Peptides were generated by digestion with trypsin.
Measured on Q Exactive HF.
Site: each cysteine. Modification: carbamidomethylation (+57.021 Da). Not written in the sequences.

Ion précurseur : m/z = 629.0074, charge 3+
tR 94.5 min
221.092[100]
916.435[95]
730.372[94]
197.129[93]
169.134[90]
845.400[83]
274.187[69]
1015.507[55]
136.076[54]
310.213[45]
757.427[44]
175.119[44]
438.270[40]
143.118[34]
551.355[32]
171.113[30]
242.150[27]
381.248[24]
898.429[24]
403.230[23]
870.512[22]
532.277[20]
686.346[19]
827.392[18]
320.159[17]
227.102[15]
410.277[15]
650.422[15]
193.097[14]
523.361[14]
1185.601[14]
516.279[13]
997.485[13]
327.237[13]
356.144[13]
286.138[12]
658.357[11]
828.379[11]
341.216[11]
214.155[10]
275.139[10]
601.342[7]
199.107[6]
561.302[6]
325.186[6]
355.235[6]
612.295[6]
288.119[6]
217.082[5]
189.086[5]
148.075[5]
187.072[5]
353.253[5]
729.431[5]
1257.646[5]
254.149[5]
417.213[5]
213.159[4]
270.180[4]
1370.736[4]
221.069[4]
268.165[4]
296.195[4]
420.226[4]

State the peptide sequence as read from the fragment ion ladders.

At charge 3+, a precursor m/z of 629.0074 gives a neutral mass of 1884.000 Da.

We read the y series from the C-terminus, starting from water plus a proton (19.018):
y1 175.119: +156.101 = R
y2 274.187: +99.068 = V
y3 403.230: +129.043 = E
y4 532.277: +129.047 = E
y6 730.372: +198.095 = a gap consistent with P + T
y7 845.400: +115.028 = D
y8 916.435: +71.035 = A
y9 1015.507: +99.072 = V
y11 1185.601: +170.094 = a gap consistent with A + V, or G + L/I
Spacing between the final y ion and MH+: 699.41 = an open gap

b series | from N-terminus | start H+ (1.007):
b2 221.092: +220.085 = a gap consistent with G + Y
b3 320.159: +99.067 = V
b4 417.213: +97.054 = P
b5 516.279: +99.066 = V
b ion 757.427: +241.148 = a gap consistent with L/I + Q
b ion 870.512: +113.085 = L/I

From b 516.279, y 1185.601 and the neutral mass: 184.13 = a gap consistent with A + L/I
From b 757.427, y 1185.601 and the neutral mass: 57.01 = G

What the steps support is [220.085 Da]VPV[184.13 Da]GLVAD[198.095 Da]EEVR; they leave the rest open. L is written for L/I.

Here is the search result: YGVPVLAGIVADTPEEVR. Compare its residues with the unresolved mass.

YG accounts for the 220.085 gap (calc. 220.085).
LA accounts for the 184.13 gap (calc. 184.121).
TP accounts for the 198.095 gap (calc. 198.100).
The peptide's calculated mass is 1883.999 Da.

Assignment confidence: 0.99
What each peak is: y(1) (175.119), y(2) (274.187), y(3) (403.230), y(4) (532.277), y(6) (730.372), y(7) (845.400), y(8) (916.435), y(9) (1015.507), y(11) (1185.601), b(2) (221.092), b(3) (320.159), b(4) (417.213), b(5) (516.279), b(8) (757.427), b(9) (870.512), y(5)-NH3 (612.295), y(7)-H2O (827.392), y(7)-NH3 (828.379), y(8)-H2O (898.429), y(9)-H2O (997.485), a(2) (193.097), a(8) (729.431), internal-GI-CO (143.118), internal-VP-CO (169.134), internal-GI (171.113), internal-AD (187.072), internal-DT-CO (189.086), internal-VP (197.129), internal-TP (199.107), internal-VL (213.159), internal-DT (217.082), internal-PE (227.102), internal-LAG (242.150), internal-GVP (254.149), internal-GIV (270.180), internal-VAD (286.138), internal-ADT (288.119), internal-VPV (296.195), internal-PVL (310.213), internal-VLAG (341.216), internal-LAGI (355.235), internal-PEE (356.144), internal-PVLA (381.248), internal-PVLAG (438.270), internal-PVLAGI (551.355), Imm-Y (136.076)